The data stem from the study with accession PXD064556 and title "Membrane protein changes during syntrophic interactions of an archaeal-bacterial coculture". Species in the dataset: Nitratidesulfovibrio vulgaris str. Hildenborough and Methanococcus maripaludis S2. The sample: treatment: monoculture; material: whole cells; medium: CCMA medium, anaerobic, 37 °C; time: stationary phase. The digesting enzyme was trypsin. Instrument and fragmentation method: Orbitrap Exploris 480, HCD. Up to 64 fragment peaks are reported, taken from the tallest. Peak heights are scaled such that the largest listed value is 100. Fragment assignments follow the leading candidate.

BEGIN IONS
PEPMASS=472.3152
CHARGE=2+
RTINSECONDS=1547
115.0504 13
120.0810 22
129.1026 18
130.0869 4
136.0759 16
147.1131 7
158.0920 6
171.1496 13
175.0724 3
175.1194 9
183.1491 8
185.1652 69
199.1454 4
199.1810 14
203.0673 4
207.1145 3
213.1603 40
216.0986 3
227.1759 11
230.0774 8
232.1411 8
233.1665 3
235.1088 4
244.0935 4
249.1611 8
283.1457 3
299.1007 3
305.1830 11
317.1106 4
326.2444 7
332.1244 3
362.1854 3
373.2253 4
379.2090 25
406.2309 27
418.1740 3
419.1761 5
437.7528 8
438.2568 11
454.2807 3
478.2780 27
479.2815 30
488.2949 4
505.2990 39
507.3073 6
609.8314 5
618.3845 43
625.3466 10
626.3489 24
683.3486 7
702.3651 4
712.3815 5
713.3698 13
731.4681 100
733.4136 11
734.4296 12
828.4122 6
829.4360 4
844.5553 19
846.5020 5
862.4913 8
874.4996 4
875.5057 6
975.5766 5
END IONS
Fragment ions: 129.1026 y1-H2O; 130.0869 y1-NH3; 147.1131 y1; 185.1652 a2; 199.1810 internal LL-CO; 213.1603 b2; 227.1759 internal LL; 305.1830 y3; 326.2444 b3; 406.2309 y4; 505.2990 y5; 618.3845 y6; 731.4681 y7; 844.5553 y8
Top candidate: VLLIVTGTK
Posterior probability: 99%
PTMs: none; Chemical formula: C44H82N10O12; Error: +4.7 ppm; Matched intensity: 50%; Backbone bonds with an ion: 7 of 8; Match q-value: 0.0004; Precursor neutral mass: 942.616 Da; Order not fixed by the main ion series: G7-T8
Looks chimeric with: GGDSFVFGR/2 at m/z 471.23, with 115.0504 b2; 175.1194 y1; 230.0774 b3; 232.1411 y2; 317.1106 b4; 379.2090 y3; 478.2780 y4; 625.3466 y5; 712.3815 y6